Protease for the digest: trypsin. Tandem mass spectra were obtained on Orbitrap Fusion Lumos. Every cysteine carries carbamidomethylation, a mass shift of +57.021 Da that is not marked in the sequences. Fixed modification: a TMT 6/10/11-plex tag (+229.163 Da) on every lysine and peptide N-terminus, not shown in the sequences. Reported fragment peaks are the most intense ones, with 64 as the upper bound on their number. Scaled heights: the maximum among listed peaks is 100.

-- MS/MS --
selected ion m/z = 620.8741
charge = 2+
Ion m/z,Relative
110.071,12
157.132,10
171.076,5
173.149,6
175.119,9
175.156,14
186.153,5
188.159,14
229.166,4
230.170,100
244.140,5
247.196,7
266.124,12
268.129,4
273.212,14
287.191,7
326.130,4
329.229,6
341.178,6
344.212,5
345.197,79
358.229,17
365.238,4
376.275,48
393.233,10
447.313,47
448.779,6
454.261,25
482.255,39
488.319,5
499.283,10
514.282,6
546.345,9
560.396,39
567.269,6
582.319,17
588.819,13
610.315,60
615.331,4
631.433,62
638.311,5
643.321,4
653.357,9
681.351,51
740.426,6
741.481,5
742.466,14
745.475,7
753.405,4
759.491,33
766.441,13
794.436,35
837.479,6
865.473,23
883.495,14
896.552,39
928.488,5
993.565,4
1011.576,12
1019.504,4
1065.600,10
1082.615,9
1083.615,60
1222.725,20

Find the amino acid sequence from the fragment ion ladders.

The neutral mass of the precursor (m/z 620.8741, 2+) is 1239.734 Da.

The y series goes from the C-terminus, and its starting value is water plus a proton (19.018):
y1 376.275: +357.257 = K(+229.16)
y2 447.313: +71.038 = A
y3 560.396: +113.083 = L/I
y4 631.433: +71.037 = A
y5 759.491: +128.058 = Q
y6 896.552: +137.061 = H
Remaining mass between the last y ion and MH+: 344.19 = D with the terminal +229.16

In the b series, reading runs from the N-terminus and begins at a proton (1.007):
b1 345.197: +344.190 = D with the terminal +229.16
b2 482.255: +137.058 = H
b3 610.315: +128.060 = Q
b4 681.351: +71.036 = A
b5 794.436: +113.085 = L/I
b6 865.473: +71.037 = A
From the end of the b ladder to the whole peptide (MH+, less water): 357.26 = K(+229.16)

Match = DHQALAK, mass (calc.) = 1239.734 Da. Caveat: nothing in these steps tells L from I.

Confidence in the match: 0.99
Assignments: y1 = 376.275, y2 = 447.313, y3 = 560.396, y4 = 631.433, y5 = 759.491, y6 = 896.552, y6(2+) = 448.779, b1 = 345.197, b2 = 482.255, b3 = 610.315, b4 = 681.351, b4(2+) = 341.178, b5 = 794.436, b6 = 865.473, y5-NH3 = 742.466, a2 = 454.261, a3 = 582.319, a4 = 653.357, a5 = 766.441, a6 = 837.479, internal-HQ = 266.124, immonium H = 110.071, cleaved tag = 230.170